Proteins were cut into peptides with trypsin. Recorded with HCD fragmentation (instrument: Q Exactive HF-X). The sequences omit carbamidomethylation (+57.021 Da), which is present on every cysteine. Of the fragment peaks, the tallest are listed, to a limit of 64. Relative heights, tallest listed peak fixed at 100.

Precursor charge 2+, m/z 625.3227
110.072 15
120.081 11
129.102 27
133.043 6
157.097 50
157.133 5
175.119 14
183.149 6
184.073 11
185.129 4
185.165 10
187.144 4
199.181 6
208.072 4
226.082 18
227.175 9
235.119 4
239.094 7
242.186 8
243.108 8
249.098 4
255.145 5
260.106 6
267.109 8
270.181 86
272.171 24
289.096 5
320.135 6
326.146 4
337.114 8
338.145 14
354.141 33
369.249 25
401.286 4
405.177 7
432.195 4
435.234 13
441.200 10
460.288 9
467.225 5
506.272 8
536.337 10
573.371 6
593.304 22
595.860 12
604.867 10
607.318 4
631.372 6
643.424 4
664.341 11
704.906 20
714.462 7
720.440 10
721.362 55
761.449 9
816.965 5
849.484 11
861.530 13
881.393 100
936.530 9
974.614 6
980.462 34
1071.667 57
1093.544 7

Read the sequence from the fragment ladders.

A precursor at m/z 625.3227 with charge 2+ means a neutral mass of 1248.631 Da.

Reading from the C-terminal end, the y series starts at water plus a proton (19.018):
y1 175.119: +156.101 = R
y2 272.171: +97.052 = P
y3 435.234: +163.063 = Y
y4 506.272: +71.038 = A
y5 593.304: +87.032 = S
y6 664.341: +71.037 = A
y7 721.362: +57.021 = G
y8 881.393: +160.031 = C(+57.02)
y9 980.462: +99.069 = V
y10 1093.544: +113.082 = L/I
The whole peptide (MH+) lies 156.09 above the last y ion, matching perhaps R, or G + V (order unknown)

Starting from a proton (1.007), the b series reads from the N-terminus:
b? 157.097: +156.090 = perhaps R, or G + V (order unknown)
b? 270.181: +113.084 = L/I
b? 369.249: +99.068 = V

Sequence with mass gaps: (156.090 Da)LVCGASAYPR. Any L could be I.

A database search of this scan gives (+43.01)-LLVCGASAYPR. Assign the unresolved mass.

(+43.01)-L accounts for the 156.090 gap (calc. 156.090).
Its calculated mass is 1248.628 Da, and the precursor gives 1248.631.

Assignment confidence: high, 90%
Labelled peaks:
a(1)	129.102
immonium C(cam)	133.043
b(1)	157.097
y(1)	175.119
a(2)	242.186
y(2)-NH3	255.145
int(VC)	260.106
b(2)	270.181
y(2)	272.171
int(CGA)	289.096
b(3)	369.249
y(8)-H2O++	432.195
y(3)	435.234
y(8)++	441.200
y(4)	506.272
y(5)	593.304
y(6)	664.341
y(7)	721.362
y(8)	881.393
y(9)	980.462
y(10)	1093.544